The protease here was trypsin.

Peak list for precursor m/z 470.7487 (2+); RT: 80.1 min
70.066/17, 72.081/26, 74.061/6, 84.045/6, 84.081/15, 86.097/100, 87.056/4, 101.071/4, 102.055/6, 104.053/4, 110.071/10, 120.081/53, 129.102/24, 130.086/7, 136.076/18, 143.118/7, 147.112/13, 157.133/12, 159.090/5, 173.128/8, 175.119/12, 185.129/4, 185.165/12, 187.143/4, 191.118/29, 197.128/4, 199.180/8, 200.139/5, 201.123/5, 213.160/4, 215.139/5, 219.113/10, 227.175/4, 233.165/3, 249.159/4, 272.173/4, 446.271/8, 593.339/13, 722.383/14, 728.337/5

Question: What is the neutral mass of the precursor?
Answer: Mass (neutral) 939.483 Da, computed as (m/z − 1.00728) × 2.

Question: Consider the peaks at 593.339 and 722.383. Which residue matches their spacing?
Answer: Taking the difference yields 129.044, in agreement with glutamate (E), residue mass 129.043.

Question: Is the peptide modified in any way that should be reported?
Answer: No reportable modification.

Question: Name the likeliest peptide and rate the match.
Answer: AFEFSALR (confidence 0.95)

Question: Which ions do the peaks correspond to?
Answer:
- y1, 175.119
- y4, 446.271
- y5, 593.339
- y6, 722.383
- b2, 219.113
- a2, 191.118
- AL-CO internal, 157.133
- AL internal, 185.129
- immonium E-H2O, 84.045
- immonium L/I, 86.097
- immonium E, 102.055
- immonium F, 120.081

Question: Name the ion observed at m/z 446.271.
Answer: The ion y4 gives the peak at m/z 446.271; it corresponds to the last 4 residues (SALR), charge 1+.

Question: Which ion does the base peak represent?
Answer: At m/z 86.097 the ion is immonium L/I, which denotes the immonium ion of leucine or isoleucine.

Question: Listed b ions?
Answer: b2.